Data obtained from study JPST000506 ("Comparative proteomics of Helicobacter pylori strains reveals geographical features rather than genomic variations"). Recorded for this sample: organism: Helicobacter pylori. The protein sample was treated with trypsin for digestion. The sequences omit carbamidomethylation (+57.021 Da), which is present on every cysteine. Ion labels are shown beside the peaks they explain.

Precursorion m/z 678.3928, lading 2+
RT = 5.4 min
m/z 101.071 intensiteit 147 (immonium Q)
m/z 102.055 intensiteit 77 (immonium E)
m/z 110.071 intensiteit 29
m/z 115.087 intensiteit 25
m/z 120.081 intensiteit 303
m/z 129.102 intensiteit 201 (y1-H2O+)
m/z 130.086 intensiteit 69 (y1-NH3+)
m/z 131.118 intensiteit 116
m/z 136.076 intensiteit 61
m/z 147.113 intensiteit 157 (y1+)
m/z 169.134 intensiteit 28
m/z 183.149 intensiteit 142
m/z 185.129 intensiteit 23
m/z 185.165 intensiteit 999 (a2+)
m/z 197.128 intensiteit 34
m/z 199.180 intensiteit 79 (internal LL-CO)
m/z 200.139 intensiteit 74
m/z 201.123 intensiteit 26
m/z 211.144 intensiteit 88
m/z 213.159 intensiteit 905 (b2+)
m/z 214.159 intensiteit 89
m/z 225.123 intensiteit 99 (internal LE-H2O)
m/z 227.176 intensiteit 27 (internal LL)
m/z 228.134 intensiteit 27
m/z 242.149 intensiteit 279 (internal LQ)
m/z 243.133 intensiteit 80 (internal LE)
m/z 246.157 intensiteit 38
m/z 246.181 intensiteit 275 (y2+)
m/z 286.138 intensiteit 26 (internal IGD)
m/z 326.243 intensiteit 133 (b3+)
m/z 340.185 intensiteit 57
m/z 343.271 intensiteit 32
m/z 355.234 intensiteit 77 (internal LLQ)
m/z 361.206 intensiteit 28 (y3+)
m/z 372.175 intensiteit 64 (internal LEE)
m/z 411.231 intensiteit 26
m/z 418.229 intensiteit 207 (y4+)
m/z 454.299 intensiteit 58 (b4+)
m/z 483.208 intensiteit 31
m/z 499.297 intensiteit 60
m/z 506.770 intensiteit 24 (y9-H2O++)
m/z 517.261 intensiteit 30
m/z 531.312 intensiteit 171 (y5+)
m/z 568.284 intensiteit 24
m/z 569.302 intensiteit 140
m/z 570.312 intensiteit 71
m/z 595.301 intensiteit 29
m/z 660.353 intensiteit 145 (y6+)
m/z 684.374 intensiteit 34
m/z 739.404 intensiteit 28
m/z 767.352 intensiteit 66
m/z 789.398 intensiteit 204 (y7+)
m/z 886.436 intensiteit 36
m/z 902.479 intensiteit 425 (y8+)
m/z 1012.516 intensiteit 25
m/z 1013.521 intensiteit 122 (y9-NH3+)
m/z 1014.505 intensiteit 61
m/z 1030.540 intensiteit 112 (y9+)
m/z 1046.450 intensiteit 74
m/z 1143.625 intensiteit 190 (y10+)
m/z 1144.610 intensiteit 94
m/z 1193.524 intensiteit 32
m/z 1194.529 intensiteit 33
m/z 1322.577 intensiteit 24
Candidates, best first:
* VLLQLEEIGDVK (confidence 0.50)
* VLIQLEEIGDVK (confidence 0.50)
I/L variants: identical fragment masses.